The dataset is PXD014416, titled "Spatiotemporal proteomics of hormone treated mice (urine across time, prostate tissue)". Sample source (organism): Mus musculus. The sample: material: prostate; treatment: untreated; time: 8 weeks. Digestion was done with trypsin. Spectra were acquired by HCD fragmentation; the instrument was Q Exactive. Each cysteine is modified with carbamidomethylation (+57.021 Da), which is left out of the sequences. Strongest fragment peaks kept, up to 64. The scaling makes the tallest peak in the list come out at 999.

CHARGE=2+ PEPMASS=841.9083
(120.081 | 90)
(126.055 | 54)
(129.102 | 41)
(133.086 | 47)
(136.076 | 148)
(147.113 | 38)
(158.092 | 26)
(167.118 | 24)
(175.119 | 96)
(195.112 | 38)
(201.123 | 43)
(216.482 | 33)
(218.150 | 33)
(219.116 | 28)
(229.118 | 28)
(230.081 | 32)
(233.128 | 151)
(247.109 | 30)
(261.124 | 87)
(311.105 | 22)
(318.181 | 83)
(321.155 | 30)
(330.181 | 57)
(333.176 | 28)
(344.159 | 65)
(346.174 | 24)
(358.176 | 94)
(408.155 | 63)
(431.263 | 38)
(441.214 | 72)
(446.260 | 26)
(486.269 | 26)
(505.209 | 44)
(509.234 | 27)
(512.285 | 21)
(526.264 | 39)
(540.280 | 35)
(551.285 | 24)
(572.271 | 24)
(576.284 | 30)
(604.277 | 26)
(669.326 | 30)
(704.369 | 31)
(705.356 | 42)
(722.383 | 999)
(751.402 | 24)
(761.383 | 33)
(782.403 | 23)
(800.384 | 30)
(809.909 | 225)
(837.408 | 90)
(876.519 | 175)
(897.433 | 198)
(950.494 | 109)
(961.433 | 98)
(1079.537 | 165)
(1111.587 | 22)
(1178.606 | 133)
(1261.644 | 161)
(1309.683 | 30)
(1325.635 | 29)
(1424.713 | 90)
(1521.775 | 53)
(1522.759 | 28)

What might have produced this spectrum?
PPYM[Oxidation]VELDPVTSYR
P(correct): 99%

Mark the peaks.
immonium Y 136.076
y1-NH3 158.092
a2 167.118
y1 175.119
b2 195.112
int(VT) 201.123
int(M[Oxidation]V-CO) 219.116
int(VE) 229.118
int(PY-CO) 233.128
int(M[Oxidation]V) 247.109
int(PY) 261.124
int(YM[Oxidation]) 311.105
y2-NH3 321.155
a3 330.181
b3 358.176
b4-CH4SO 441.214
b4 505.209
y4-NH3 509.234
y4 526.264
b5-CH4SO 540.280
a5 576.284
b5 604.277
b6-CH4SO 669.326
y6-H2O 704.369
y6-NH3 705.356
y6 722.383
b7-CH4SO 782.403
precursor-CH4SO++ 809.909
y7 837.408
b8-CH4SO 897.433
y8 950.494
b8 961.433
y9 1079.537
y10 1178.606
y11-CH4SO 1261.644
y11 1325.635
y12-CH4SO 1424.713

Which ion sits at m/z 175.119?
m/z 175.119 corresponds to y1, i.e. the last residue (R), charge 1+.

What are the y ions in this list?
y1, y4, y6, y7, y8, y9, y10 and y11.